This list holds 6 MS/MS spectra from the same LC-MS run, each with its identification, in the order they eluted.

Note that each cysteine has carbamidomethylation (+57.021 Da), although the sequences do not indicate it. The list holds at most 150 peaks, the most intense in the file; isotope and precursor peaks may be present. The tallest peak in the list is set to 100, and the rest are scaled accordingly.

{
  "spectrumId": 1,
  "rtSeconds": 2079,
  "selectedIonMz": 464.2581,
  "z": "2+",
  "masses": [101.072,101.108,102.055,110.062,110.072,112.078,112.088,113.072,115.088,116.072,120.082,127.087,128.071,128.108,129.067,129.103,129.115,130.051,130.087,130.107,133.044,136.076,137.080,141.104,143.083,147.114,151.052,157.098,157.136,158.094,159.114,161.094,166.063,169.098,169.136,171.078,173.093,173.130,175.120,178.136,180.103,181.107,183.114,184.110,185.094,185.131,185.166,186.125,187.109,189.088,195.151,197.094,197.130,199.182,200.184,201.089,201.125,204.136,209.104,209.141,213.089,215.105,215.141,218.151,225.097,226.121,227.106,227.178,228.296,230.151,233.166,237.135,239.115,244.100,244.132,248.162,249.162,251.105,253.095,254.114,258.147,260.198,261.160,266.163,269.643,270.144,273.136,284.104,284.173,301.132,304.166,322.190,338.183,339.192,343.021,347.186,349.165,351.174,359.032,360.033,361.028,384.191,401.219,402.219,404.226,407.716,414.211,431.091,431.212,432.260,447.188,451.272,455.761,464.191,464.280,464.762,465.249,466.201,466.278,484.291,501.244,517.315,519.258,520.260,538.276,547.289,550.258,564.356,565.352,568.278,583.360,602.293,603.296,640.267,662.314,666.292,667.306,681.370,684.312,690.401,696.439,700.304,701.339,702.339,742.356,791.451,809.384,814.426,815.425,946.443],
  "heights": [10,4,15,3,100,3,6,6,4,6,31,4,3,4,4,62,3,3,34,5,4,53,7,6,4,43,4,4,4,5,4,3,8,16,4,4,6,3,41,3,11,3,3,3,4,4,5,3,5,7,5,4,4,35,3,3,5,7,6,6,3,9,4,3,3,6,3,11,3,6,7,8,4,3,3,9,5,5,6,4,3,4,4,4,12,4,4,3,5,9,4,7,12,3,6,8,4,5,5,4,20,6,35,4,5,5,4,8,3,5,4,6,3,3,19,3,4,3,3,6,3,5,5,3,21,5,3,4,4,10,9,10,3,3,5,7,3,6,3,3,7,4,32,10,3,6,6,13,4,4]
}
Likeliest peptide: ILYHPER (0.98)
Mods: none
Mass error: +4.6 ppm
Bond coverage: 6 of 6
Organism: Bombyx mori
Labelled peaks: 102.055 -> E immonium; 110.072 -> H immonium; 112.088 -> R-NH3 immonium; 129.115 -> R immonium; 136.076 -> Y immonium; 137.080 -> Y immonium M+1; 158.094 -> y1-NH3+; 175.120 -> y1+; 199.182 -> a2+; 200.184 -> a2+ M+1; 227.178 -> b2+; 269.643 -> y4++; 270.144 -> y4++ M+1; 304.166 -> y2+; 351.174 -> y5++; 384.191 -> y3-NH3+; 401.219 -> y3+; 402.219 -> y3+ M+1; 407.716 -> y6++; 538.276 -> y4+; 684.312 -> y5-NH3+; 701.339 -> y5+; 702.339 -> y5+ M+1; 814.426 -> y6+; 815.425 -> y6+ M+1

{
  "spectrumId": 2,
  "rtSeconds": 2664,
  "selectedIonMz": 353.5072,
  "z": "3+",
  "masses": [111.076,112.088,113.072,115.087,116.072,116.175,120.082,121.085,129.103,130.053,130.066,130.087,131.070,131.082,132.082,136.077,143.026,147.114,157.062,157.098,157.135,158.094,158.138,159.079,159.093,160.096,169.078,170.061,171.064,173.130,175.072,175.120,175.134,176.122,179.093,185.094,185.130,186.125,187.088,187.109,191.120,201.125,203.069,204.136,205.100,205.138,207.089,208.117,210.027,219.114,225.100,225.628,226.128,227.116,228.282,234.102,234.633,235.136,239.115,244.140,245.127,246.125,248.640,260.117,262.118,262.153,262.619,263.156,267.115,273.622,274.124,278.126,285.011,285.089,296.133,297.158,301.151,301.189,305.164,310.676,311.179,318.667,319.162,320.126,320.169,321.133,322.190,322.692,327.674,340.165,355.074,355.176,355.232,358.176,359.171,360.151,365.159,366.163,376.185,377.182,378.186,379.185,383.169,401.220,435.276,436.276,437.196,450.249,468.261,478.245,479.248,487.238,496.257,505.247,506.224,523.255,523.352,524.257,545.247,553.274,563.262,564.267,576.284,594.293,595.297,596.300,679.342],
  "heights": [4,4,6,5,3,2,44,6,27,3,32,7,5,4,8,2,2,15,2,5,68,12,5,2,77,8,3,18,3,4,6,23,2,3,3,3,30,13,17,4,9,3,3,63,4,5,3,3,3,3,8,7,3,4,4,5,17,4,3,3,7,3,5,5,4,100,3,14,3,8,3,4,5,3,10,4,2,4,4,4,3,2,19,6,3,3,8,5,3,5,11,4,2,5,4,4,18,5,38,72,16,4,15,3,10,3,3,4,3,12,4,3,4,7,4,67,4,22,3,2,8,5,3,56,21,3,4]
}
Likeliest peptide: GTHSLWDSR (0.99)
Mods: none
Mass error: +5.3 ppm
Bond coverage: 7 of 8
Organism: Bombyx mori
Labelled peaks: 112.088 -> R-NH3 immonium; 131.082 -> a2+; 158.094 -> y1-NH3+; 159.079 -> b2+; 159.093 -> W immonium; 160.096 -> W immonium M+1; 175.120 -> y1+; 176.122 -> y1+ M+1; 244.140 -> y2-H2O+; 245.127 -> y2-NH3+; 262.153 -> y2+; 263.156 -> y2+ M+1; 273.622 -> y4-NH3++; 274.124 -> y4-NH3++ M+1; 278.126 -> b3-H2O+; 296.133 -> b3+; 355.176 -> a4+; 359.171 -> y3-H2O+; 360.151 -> y3-NH3+; 365.159 -> b4-H2O+; 366.163 -> b4-H2O+ M+1; 377.182 -> y3+; 378.186 -> y3+ M+1; 379.185 -> y3+ M+2; 383.169 -> b4+; 468.261 -> a5+; 478.245 -> b5-H2O+; 479.248 -> b5-H2O+ M+1; 496.257 -> b5+; 545.247 -> y4-H2O+; 563.262 -> y4+; 564.267 -> y4+ M+1
Probable co-eluting peptide: LAFGDGK (2+), giving 147.114 -> y1+; 185.130 -> b2+; 204.136 -> y2+; 319.162 -> y3+; 376.185 -> y4+; 523.255 -> y5+; 594.293 -> y6+

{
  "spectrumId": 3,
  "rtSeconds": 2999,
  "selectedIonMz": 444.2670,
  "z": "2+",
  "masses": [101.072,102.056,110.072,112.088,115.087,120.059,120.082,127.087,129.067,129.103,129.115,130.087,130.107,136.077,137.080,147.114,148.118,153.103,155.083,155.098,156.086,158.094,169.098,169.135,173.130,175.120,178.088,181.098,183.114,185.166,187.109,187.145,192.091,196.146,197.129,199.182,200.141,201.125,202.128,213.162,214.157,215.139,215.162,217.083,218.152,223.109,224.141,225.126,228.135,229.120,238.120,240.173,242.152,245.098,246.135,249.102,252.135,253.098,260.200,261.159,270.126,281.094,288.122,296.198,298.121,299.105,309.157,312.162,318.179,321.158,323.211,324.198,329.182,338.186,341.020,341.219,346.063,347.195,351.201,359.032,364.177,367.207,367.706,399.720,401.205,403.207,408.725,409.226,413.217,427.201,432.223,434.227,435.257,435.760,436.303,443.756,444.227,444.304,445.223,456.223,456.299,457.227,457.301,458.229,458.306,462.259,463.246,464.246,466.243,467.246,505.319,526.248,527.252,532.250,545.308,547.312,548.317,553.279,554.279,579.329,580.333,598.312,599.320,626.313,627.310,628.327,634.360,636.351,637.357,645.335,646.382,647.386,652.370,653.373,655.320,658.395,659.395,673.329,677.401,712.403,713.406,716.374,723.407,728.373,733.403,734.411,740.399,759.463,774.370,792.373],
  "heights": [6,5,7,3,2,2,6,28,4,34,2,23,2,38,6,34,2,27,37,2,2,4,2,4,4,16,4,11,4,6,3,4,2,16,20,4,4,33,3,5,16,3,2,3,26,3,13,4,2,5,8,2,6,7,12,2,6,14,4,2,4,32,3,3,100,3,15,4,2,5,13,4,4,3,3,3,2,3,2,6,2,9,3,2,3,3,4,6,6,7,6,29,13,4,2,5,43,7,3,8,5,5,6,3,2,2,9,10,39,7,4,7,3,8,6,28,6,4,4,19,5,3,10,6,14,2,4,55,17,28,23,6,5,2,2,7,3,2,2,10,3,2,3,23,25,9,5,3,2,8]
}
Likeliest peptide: QLVLSEAK (0.99)
Mods: none
Mass error: +8.0 ppm
Bond coverage: 7 of 7
Organism: Bombyx mori
Labelled peaks: 101.072 -> a1+; 102.056 -> E immonium; 129.103 -> y1-H2O+; 130.087 -> y1-NH3+; 130.107 -> y1-H2O+ M+1; 147.114 -> y1+; 148.118 -> y1+ M+1; 200.141 -> y2-H2O+; 201.125 -> y2-NH3+; 202.128 -> y2-NH3+ M+1; 214.157 -> a2+; 215.162 -> a2+ M+1; 218.152 -> y2+; 224.141 -> b2-H2O+; 225.126 -> b2-NH3+; 242.152 -> b2+; 288.122 -> SEA internal; 323.211 -> b3-H2O+; 324.198 -> b3-NH3+; 329.182 -> y3-H2O+; 341.219 -> b3+; 347.195 -> y3+; 401.205 -> LSEA internal; 434.227 -> y4+; 435.257 -> prec-H2O++; 435.760 -> prec-H2O++ M+1; 547.312 -> y5+; 548.317 -> y5+ M+1; 646.382 -> y6+; 647.386 -> y6+ M+1; 652.370 -> b6-H2O+; 653.373 -> b6-H2O+ M+1; 723.407 -> b7-H2O+; 759.463 -> y7+

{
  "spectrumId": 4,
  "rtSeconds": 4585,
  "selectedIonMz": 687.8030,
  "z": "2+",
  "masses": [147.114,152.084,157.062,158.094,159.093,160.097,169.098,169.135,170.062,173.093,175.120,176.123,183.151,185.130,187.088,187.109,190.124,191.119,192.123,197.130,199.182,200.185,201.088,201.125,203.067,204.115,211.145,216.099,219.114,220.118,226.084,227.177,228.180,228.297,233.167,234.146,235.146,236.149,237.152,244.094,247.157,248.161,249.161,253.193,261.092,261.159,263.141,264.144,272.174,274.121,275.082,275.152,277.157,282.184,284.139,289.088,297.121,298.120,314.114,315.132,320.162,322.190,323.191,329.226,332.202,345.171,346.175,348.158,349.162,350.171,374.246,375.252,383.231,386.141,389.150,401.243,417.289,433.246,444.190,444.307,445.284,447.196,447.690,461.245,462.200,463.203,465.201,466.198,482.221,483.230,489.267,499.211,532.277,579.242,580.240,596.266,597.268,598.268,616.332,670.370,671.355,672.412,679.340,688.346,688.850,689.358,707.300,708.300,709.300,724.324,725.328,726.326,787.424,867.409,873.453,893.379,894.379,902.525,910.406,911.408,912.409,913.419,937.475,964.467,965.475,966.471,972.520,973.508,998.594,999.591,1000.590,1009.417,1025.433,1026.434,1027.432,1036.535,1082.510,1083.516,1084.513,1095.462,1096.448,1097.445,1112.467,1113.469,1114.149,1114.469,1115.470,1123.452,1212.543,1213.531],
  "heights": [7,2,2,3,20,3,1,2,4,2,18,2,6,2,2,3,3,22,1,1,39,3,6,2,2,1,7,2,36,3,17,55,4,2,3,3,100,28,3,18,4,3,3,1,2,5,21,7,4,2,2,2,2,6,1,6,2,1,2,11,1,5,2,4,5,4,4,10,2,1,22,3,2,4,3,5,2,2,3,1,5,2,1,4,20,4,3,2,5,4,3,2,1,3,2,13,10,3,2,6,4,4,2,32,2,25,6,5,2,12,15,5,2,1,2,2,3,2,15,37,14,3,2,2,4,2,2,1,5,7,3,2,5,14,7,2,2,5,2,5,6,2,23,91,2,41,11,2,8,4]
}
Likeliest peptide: YVSDWQNCFR (0.99)
Mods: only the fixed ones
Mass error: +6.7 ppm
Bond coverage: 8 of 9
Labelled peaks: 158.094 -> y1-NH3+; 159.093 -> W immonium; 160.097 -> W immonium M+1; 175.120 -> y1+; 176.123 -> y1+ M+1; 235.146 -> a2+; 236.149 -> a2+ M+1; 237.152 -> a2+ M+2; 263.141 -> b2+; 264.144 -> b2+ M+1; 322.190 -> y2+; 323.191 -> y2+ M+1; 350.171 -> b3+; 389.150 -> SDW internal; 447.196 -> b4-H2O+; 465.201 -> b4+; 482.221 -> y3+; 579.242 -> y4-NH3+; 580.240 -> y4-NH3+ M+1; 596.266 -> y4+; 707.300 -> y5-NH3+; 708.300 -> y5-NH3+ M+1; 709.300 -> y5-NH3+ M+2; 724.324 -> y5+; 893.379 -> b7+; 910.406 -> y6+; 1025.433 -> y7+; 1112.467 -> y8+

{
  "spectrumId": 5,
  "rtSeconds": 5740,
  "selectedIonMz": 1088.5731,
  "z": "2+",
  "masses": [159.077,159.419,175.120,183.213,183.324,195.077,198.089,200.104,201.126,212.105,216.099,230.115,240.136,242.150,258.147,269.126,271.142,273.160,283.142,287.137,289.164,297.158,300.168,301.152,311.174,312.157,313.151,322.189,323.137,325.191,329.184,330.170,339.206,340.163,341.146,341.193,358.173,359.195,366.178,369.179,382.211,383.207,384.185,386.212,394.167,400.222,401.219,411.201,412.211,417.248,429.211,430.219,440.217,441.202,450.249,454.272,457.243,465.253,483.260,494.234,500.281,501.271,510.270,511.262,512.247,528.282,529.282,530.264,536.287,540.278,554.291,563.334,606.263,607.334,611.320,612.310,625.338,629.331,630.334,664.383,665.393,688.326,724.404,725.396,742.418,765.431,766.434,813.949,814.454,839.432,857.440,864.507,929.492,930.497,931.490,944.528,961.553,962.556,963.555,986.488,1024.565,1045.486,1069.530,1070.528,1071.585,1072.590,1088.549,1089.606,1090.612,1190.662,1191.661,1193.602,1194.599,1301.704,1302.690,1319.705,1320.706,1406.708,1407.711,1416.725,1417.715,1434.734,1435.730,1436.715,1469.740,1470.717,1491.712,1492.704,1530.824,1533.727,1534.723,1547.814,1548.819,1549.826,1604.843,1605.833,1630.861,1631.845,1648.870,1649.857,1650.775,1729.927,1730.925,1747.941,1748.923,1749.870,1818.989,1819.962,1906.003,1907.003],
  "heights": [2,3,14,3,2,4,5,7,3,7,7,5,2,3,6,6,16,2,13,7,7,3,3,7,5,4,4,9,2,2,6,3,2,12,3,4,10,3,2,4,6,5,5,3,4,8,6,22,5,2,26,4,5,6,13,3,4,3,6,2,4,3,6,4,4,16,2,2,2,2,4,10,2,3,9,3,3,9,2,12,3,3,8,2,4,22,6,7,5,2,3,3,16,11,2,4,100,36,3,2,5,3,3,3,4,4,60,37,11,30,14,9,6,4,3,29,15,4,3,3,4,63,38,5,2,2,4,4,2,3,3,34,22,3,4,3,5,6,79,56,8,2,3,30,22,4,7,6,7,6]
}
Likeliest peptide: AAQSAVTLDETQPVTTLQFR (0.99)
Mods: none
Mass error: +6.7 ppm
Bond coverage: 16 of 19
Labelled peaks: 159.077 -> SA internal; 175.120 -> y1+; 198.089 -> QS-H2O internal; 200.104 -> AQ internal; 201.126 -> VT internal; 212.105 -> TQ-H2O internal; 216.099 -> QS internal; 230.115 -> TQ internal; 240.136 -> SAV-H2O internal; 242.150 -> LQ internal; 258.147 -> SAV internal; 269.126 -> AQS-H2O internal; 271.142 -> b3+; 287.137 -> AQS internal; 312.157 -> TLD-H2O internal; 322.189 -> y2+; 325.191 -> QPV internal; 330.170 -> TLD internal; 340.163 -> b4-H2O+; 341.146 -> b4-NH3+; 358.173 -> b4+; 359.195 -> SAVT internal; 401.219 -> a5+; 411.201 -> b5-H2O+; 429.211 -> b5+; 450.249 -> y3+; 510.270 -> b6-H2O+; 511.262 -> b6-NH3+; 528.282 -> b6+; 529.282 -> b6+ M+1; 563.334 -> y4+; 611.320 -> b7-H2O+; 612.310 -> b7-NH3+; 629.331 -> b7+; 630.334 -> b7+ M+1; 664.383 -> y5+; 665.393 -> y5+ M+1; 724.404 -> b8-H2O+; 725.396 -> b8-NH3+; 742.418 -> b8+; 765.431 -> y6+; 766.434 -> y6+ M+1; 839.432 -> b9-H2O+; 857.440 -> b9+; 864.507 -> y7+; 944.528 -> y8-NH3+; 961.553 -> y8+; 962.556 -> y8+ M+1; 963.555 -> y8+ M+2; 986.488 -> b10+; 1069.530 -> b11-H2O+; 1070.528 -> b11-H2O+ M+1; 1072.590 -> y9-NH3+; 1190.662 -> y10+; 1191.661 -> y10+ M+1; 1301.704 -> y11-H2O+; 1302.690 -> y11-NH3+; 1319.705 -> y11+; 1320.706 -> y11+ M+1; 1416.725 -> y12-H2O+; 1417.715 -> y12-NH3+; 1434.734 -> y12+; 1435.730 -> y12+ M+1; 1547.814 -> y13+; 1548.819 -> y13+ M+1; 1549.826 -> y13+ M+2; 1630.861 -> y14-H2O+; 1631.845 -> y14-NH3+; 1648.870 -> y14+; 1729.927 -> y15-H2O+; 1730.925 -> y15-NH3+; 1747.941 -> y15+; 1818.989 -> y16+; 1906.003 -> y17+; 1907.003 -> y17+ M+1

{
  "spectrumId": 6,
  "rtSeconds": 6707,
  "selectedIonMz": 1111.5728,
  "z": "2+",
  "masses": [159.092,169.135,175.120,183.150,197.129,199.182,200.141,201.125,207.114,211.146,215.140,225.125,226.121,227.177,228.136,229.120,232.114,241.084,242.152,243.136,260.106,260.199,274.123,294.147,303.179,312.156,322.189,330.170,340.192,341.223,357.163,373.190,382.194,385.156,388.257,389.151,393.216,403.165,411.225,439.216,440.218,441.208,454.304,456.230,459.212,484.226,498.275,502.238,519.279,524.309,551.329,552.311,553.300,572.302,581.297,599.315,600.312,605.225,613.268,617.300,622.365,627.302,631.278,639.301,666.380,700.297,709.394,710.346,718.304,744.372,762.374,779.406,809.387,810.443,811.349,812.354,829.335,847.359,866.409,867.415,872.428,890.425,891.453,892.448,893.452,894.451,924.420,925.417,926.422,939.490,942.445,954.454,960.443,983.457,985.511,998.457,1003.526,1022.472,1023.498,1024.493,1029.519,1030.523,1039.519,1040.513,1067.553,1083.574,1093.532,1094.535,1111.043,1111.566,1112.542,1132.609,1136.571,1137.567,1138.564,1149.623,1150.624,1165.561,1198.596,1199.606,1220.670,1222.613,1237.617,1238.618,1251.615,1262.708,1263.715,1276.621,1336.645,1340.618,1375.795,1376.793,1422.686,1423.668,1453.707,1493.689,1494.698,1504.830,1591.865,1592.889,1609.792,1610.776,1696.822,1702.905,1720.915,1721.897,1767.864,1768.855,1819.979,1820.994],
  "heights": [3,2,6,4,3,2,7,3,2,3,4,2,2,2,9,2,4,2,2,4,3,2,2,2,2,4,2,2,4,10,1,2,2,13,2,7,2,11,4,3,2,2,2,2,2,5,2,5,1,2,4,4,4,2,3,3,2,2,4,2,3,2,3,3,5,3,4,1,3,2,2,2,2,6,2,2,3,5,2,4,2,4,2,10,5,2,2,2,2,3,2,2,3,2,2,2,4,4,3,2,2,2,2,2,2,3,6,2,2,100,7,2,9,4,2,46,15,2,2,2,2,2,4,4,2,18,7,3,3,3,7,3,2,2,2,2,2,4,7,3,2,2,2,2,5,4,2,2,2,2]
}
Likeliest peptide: ELCVESEILPLETSAYQLK (0.99)
Mods: only the fixed ones
Mass error: +5.5 ppm
Bond coverage: 15 of 18
Organism: Bombyx mori
Labelled peaks: 183.150 -> LP-CO internal; 199.182 -> IL-CO internal; 201.125 -> VE-CO internal; 211.146 -> LP internal; 215.140 -> a2+; 225.125 -> b2-H2O+; 227.177 -> IL internal; 229.120 -> VE internal; 232.114 -> CV-CO internal; 242.152 -> QL internal; 243.136 -> b2+; 260.106 -> CV internal; 260.199 -> y2+; 274.123 -> LC internal; 312.156 -> SEI-H2O internal; 330.170 -> SEI internal; 340.192 -> PLE internal; 373.190 -> LCV internal; 385.156 -> b3-H2O+; 388.257 -> y3+; 389.151 -> CVE internal; 403.165 -> b3+; 459.212 -> ESEI internal; 484.226 -> b4-H2O+; 502.238 -> b4+; 551.329 -> y4+; 613.268 -> b5-H2O+; 622.365 -> y5+; 631.278 -> b5+; 700.297 -> b6-H2O+; 709.394 -> y6+; 810.443 -> y7+; 847.359 -> b7+; 939.490 -> y8+; 960.443 -> b8+; 1132.609 -> y10-NH3+; 1149.623 -> y10+; 1150.624 -> y10+ M+1; 1262.708 -> y11+; 1263.715 -> y11+ M+1; 1375.795 -> y12+; 1376.793 -> y12+ M+1; 1504.830 -> y13+; 1591.865 -> y14+; 1702.905 -> y15-H2O+; 1720.915 -> y15+; 1819.979 -> y16+; 1820.994 -> y16+ M+1
Probable co-eluting peptide: NILIASGSEVTPFPGVTFDEK (2+), giving 228.136 -> b2+; 341.223 -> b3+; 454.304 -> b4+; 639.301 -> y5+; 892.448 -> y8+; 1039.519 -> y9+; 1136.571 -> y10+; 1237.617 -> y11+; 1609.792 -> y15+; 1696.822 -> y16+; 1767.864 -> y17+

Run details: Source organism: Bombyx mori. Sample details: material: whole animal; time: egg, freshly laid (white); stage: egg. Protease: trypsin. The instrument was Orbitrap Exploris 480, and the fragmentation method was HCD.